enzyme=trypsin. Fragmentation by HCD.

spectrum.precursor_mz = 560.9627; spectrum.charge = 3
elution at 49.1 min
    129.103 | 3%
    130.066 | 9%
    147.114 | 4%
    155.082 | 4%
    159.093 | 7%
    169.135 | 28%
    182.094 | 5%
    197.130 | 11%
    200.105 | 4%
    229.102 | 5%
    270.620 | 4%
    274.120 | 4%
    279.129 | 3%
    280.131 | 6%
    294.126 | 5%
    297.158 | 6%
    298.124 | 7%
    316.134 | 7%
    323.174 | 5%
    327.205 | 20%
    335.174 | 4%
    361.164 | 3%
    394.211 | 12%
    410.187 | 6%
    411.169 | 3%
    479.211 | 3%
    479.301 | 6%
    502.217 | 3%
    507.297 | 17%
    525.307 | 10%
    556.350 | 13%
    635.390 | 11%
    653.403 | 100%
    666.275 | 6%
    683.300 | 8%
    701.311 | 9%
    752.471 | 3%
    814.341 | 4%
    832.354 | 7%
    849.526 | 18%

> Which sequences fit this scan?
QAPMSWMPVPPQAIK - 99%

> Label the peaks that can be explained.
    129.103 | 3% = y1-H2O
    130.066 | 9% = unknown
    147.114 | 4% = y1
    155.082 | 4% = unknown
    159.093 | 7% = immonium W
    169.135 | 28% = internal PV-CO
    182.094 | 5% = b2-H2O
    197.130 | 11% = internal PV
    200.105 | 4% = b2
    229.102 | 5% = internal PM
    270.620 | 4% = unknown
    274.120 | 4% = internal SW
    279.129 | 3% = unknown
    280.131 | 6% = b3-NH3
    294.126 | 5% = unknown
    297.158 | 6% = b3
    298.124 | 7% = internal PMS-H2O
    316.134 | 7% = internal PMS
    323.174 | 5% = internal PPQ
    327.205 | 20% = y6^2
    335.174 | 4% = unknown
    361.164 | 3% = unknown
    394.211 | 12% = internal PPQA
    410.187 | 6% = b4-H2O
    411.169 | 3% = b4-NH3
    479.211 | 3% = unknown
    479.301 | 6% = unknown
    502.217 | 3% = internal PMSW
    507.297 | 17% = internal PPQAI
    525.307 | 10% = unknown
    556.350 | 13% = y5
    635.390 | 11% = unknown
    653.403 | 100% = y6
    666.275 | 6% = unknown
    683.300 | 8% = b6-H2O
    701.311 | 9% = b6
    752.471 | 3% = y7
    814.341 | 4% = b7-H2O
    832.354 | 7% = b7
    849.526 | 18% = y8